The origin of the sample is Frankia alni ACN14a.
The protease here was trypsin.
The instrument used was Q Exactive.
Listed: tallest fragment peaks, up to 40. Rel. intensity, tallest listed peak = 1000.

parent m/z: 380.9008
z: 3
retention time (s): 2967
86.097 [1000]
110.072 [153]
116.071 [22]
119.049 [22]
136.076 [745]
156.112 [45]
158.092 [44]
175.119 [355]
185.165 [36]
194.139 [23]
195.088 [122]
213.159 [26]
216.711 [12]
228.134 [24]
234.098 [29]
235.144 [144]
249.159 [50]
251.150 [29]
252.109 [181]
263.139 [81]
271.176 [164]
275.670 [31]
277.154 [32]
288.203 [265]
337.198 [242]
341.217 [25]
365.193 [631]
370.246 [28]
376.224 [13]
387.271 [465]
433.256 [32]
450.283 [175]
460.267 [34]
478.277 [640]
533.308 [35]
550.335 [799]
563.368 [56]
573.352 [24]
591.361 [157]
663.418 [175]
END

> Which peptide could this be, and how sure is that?
#1 HGGILLYVLR | 0.99

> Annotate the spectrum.
86.097 = imm L/I | 550.335 = y4+ | 136.076 = imm Y | 478.277 = b5+ | 365.193 = b4+ | 387.271 = y3+ | 175.119 = y1+ | 288.203 = y2+ | 337.198 = a4+ | 252.109 = b3+ | 663.418 = y5+ | 450.283 = a5+ | 271.176 = y2-NH3+ | 591.361 = b6+ | 110.072 = imm H | 235.144 = int YV-CO | 195.088 = b2+ | 263.139 = int YV | 563.368 = a6+ | 249.159 = int LY-CO | 158.092 = y1-NH3+ | 185.165 = int VL-CO | 533.308 = y4-NH3+ | 460.267 = b5-H2O+ | 277.154 = int LY | 275.670 = y4++ | 234.098 = b3-H2O+ | 370.246 = y3-NH3+ | 213.159 = int VL | 341.217 = int GGIL | 573.352 = b6-H2O+ | 228.134 = int GGI | 194.139 = y3++ | 376.224 = int LYV

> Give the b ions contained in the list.
b2, b3, b4, b5 and b6.

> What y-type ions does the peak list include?
y1, y2, y3, y4 and y5.

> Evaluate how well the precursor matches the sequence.
The theoretical m/z is 380.9011, which gives an error of -0.8 ppm.

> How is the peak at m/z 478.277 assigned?
It is b5+ at m/z 478.277: the first 5 residues (HGGIL), charge 1+.